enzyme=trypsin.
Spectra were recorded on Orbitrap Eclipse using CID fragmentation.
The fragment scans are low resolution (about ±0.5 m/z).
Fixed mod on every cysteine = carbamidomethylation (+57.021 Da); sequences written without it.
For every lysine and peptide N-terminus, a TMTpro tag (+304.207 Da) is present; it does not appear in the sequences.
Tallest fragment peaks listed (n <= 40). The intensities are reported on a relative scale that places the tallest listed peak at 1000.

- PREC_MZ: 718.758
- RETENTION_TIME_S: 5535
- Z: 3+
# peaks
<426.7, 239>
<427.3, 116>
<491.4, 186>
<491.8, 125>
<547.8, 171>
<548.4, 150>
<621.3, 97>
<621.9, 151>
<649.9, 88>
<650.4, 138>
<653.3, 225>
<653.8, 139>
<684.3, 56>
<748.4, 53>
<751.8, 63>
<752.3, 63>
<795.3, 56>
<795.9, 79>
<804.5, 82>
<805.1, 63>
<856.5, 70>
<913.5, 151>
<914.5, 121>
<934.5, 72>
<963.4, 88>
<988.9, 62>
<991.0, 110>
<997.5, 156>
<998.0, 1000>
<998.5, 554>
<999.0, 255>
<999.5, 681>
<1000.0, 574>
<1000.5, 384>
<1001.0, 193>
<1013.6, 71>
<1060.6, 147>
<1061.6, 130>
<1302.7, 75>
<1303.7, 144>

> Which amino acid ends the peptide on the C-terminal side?
It is arginine (R).

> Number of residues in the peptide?
The peptide has 13 residues.

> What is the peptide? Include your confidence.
{"KDEIFGPVLCVLR": "99%"}

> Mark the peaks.
426.7 [b2²⁺], 491.4 [b3²⁺], 547.8 [b4²⁺], 621.9 [b5²⁺], 649.9 [b6²⁺], 748.4 [b8²⁺], 804.5 [b9²⁺], 856.5 [y7], 913.5 [y8], 934.5 [b11²⁺], 963.4 [b3-H2O], 991.0 [b12²⁺], 1060.6 [y9], 1302.7 [y11]

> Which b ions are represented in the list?
b2, b3, b4, b5, b6, b8, b9, b11 and b12.

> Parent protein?
methylmalonate-semialdehyde dehydrogenase (CoA acylating) (KY5_2882c, A0A291Q7Y1), residues 381 to 393.

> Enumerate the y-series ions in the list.
y7, y8, y9 and y11.

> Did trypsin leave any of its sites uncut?
The peptide has 1, after K1.